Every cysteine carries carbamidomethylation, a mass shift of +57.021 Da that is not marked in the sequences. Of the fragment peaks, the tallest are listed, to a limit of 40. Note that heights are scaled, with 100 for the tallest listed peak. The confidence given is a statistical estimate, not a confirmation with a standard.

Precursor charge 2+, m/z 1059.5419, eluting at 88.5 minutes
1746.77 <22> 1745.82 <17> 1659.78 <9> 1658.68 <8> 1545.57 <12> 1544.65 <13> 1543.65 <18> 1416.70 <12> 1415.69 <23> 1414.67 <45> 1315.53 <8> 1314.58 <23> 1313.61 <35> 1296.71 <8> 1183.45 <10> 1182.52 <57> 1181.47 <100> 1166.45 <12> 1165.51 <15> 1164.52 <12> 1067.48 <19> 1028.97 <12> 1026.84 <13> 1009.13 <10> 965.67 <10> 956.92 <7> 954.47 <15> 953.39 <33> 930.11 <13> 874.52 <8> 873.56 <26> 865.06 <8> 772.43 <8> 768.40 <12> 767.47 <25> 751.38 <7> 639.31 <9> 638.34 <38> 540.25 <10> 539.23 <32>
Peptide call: TSALSDETK(+4.03)NNWEVSALSR(+6.02)
Estimated confidence: firm
PTMs: a SILAC label on K9 and a heavy SILAC label on R19 | Molecular formula: C82[13C]6H138[2H]4N26O34 | Calculated mass: 2117.0634 Da | Precursor mass error: +2.8 ppm | Matched intensity: 87% | Bonds covered: 14 of 18 | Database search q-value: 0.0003 | Source protein: DNA-dependent protein kinase catalytic subunit (PRKDC, P78527) | Position in protein: 802-820 | Organism: Homo sapiens | Stretches of unproven order: S15-R19
Fragment annotation:
1746.77 <22> [y15 isotope] 1745.82 <17> [y15] 1659.78 <9> [y14 isotope] 1658.68 <8> [y14] 1545.57 <12> [n/a] 1544.65 <13> [y13 isotope] 1543.65 <18> [y13] 1416.70 <12> [n/a] 1415.69 <23> [y12 isotope] 1414.67 <45> [y12] 1315.53 <8> [n/a] 1314.58 <23> [y11 isotope] 1313.61 <35> [y11] 1296.71 <8> [y11-NH3] 1183.45 <10> [n/a] 1182.52 <57> [y10 isotope] 1181.47 <100> [y10] 1166.45 <12> [b11 isotope] 1165.51 <15> [b11] 1164.52 <12> [y10-NH3] 1067.48 <19> [y9] 1028.97 <12> [n/a] 1026.84 <13> [n/a] 1009.13 <10> [y18^2] 965.67 <10> [y17^2] 956.92 <7> [n/a] 954.47 <15> [y8 isotope] 953.39 <33> [y8] 930.11 <13> [y16^2] 874.52 <8> [n/a] 873.56 <26> [y15^2] 865.06 <8> [n/a] 772.43 <8> [y13^2] 768.40 <12> [y7 isotope] 767.47 <25> [y7] 751.38 <7> [n/a] 639.31 <9> [y6 isotope] 638.34 <38> [y6] 540.25 <10> [y5 isotope] 539.23 <32> [y5]

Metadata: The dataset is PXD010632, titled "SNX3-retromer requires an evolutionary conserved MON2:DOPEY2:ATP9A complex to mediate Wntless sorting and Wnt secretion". The specimen is from Homo sapiens. Conditions of this sample: strain: RPE-1; material: cell lysate; extract: GFP nanotrap immunoprecipitation; silac channels: GFP (light), GFP-SNX3 (medium), GFP-SNX12 (heavy). Peptides were produced with trypsin as the protease. Acquired on LTQ Orbitrap Velos with CID. Fragments were measured at unit resolution, so match them within 0.5 m/z.